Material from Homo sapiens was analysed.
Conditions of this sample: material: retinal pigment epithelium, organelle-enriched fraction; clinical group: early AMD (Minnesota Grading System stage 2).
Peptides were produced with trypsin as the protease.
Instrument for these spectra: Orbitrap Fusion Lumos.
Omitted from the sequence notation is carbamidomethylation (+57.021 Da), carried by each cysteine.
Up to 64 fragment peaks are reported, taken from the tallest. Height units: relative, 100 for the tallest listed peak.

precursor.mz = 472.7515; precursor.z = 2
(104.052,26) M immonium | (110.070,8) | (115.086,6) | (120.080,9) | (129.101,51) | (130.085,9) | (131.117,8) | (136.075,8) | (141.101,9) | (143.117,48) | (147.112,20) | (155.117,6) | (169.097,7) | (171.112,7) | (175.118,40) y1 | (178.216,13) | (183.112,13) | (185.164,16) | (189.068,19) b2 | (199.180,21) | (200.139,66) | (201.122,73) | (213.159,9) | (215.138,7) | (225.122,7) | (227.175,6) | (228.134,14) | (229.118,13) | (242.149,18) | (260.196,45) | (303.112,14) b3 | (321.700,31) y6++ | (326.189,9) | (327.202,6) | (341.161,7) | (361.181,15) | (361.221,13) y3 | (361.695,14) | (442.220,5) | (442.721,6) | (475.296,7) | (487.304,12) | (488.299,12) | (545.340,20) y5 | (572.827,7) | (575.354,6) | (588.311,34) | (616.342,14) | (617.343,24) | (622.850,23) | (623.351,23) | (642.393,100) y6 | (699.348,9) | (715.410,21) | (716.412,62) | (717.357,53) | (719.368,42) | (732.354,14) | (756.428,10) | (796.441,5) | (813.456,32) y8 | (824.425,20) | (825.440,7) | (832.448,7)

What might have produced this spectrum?
MGNPALSVR, probability 99%

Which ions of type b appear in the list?
b2 and b3.

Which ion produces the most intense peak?
m/z: 642.393 | Ion: y6 | Description: the last 6 residues (PALSVR), charge 1+

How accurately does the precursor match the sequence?
Theory gives m/z 472.7527; the error is then -2.6 ppm.

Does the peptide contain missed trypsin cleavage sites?
It has none.